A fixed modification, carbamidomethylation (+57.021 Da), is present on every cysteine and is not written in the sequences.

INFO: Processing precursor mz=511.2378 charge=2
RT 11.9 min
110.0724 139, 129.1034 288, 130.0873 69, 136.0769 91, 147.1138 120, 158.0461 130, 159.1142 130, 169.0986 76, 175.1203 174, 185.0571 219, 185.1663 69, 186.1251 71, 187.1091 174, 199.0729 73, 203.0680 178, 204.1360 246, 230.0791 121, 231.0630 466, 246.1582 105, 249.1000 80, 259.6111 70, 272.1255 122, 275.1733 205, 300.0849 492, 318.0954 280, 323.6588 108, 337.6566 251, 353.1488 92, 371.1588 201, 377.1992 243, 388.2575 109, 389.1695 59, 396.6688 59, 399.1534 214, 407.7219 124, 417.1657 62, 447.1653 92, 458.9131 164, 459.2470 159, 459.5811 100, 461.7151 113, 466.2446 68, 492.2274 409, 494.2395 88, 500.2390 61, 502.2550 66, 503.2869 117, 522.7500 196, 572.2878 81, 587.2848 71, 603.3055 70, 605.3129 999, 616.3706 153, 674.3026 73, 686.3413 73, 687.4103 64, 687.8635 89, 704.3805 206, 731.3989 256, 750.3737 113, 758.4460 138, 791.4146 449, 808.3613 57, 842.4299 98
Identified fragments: 175.1203 y1 +R, 246.1582 y2 +A, 377.1992 y3 +M, 492.2274 y4 +D, 605.3129 y5 +L, 704.3805 y6 +V, 791.4146 y7 +S, 231.0630 b2 +N(deam)D, 318.0954 b3 +S, 417.1657 b4 +V, 300.0849 b3-H2O, 399.1534 b4-H2O, 203.0680 a2, 389.1695 a4, 159.1142 internal-SV-CO, 169.0986 internal-SV-H2O, 187.1091 internal-SV
Plausible peptides:
1) N(deam)DSVLDMAR	high
Mods: deamidation on N1 | Calculated mass: 1020.4546 Da | Mass error: +6.3 ppm | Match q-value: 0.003

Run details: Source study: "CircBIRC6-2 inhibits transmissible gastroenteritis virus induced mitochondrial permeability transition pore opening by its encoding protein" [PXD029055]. Species of origin: Sus scrofa domesticus. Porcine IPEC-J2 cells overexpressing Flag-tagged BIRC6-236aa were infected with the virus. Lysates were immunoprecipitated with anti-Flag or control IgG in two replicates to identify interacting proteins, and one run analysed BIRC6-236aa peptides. Sample conditions: strain: IPEC-J2; material: cells; genotype: overexpression of Flag-BIRC6-236aa; treatment: TGEV infection; dose: 1 MOI; time: 12 h after infection. Proteolysis was carried out with trypsin. These are HCD spectra acquired on Orbitrap Fusion Lumos.